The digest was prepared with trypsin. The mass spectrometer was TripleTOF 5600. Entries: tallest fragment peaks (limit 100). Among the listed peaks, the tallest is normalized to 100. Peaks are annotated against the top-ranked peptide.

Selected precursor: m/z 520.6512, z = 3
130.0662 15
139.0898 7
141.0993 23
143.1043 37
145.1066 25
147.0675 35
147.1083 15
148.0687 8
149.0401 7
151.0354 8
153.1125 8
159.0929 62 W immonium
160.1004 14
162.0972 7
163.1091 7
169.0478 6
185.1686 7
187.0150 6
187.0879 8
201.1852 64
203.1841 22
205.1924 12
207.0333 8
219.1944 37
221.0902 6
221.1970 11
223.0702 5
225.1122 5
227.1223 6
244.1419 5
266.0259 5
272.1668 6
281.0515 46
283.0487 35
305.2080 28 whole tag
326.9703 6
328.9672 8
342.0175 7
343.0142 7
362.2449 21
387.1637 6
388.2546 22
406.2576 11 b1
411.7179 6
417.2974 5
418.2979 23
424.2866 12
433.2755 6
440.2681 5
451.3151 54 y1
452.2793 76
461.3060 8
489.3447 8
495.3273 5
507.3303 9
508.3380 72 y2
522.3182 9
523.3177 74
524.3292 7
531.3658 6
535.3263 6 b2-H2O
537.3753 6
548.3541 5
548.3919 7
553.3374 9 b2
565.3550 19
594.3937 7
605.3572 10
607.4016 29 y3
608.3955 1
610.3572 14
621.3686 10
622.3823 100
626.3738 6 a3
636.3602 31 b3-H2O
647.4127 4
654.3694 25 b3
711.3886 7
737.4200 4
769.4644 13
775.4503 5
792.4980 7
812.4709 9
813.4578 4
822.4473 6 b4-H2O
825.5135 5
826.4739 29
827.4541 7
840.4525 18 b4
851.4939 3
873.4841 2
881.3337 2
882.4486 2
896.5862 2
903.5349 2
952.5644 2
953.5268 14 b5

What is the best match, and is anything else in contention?
(itraq8)-TFTWLVGK(itraq8), secure, 99%

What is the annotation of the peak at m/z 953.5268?
The ion observed at m/z 953.5268 is b5. It represents the first 5 residues (TFTWL), charge 1+.